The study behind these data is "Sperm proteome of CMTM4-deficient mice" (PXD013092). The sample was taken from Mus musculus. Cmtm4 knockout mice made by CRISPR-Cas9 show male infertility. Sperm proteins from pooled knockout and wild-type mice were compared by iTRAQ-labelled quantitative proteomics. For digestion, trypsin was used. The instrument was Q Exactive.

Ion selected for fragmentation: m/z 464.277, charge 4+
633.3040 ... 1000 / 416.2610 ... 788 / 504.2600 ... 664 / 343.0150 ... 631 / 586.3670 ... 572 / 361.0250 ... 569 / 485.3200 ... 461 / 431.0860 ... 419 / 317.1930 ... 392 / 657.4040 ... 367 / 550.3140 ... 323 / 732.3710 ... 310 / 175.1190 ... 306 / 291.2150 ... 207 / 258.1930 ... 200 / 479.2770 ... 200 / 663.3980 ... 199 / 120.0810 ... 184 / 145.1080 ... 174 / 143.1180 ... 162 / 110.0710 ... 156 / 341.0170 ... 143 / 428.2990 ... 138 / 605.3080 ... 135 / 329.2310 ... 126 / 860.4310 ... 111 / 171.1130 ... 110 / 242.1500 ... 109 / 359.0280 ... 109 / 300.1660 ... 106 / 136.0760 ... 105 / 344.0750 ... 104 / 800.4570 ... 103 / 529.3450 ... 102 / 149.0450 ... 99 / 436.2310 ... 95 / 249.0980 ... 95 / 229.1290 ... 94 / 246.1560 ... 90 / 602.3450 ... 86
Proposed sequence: [+144.1021]-IAVGISGAIQHLAGMK[+144.1021] (0.99)
Modifications: an iTRAQ 4-plex tag on the N-terminus and an iTRAQ 4-plex tag on K16; Elemental formula: C77[13C]6H144N22[15N]2O21S; Bond coverage: 9 of 15; Protein's organism: Mus musculus; Precursor neutral mass: 1853.079 Da; Termini: one end was not made by the enzyme; Order not shown by the fragments: I5-Q10, G14-M15
Annotated peaks: 485.3200 [b4+]; 550.3140 [y4+]; 291.2150 [y1+]; 258.1930 [b1+]; 479.2770 [y3+]; 663.3980 [y5+]; 145.1080 [tag ion]; 110.0710 [imm H]; 428.2990 [b3+]; 329.2310 [b2+]; 242.1500 [int(GAI)]; 800.4570 [y6+]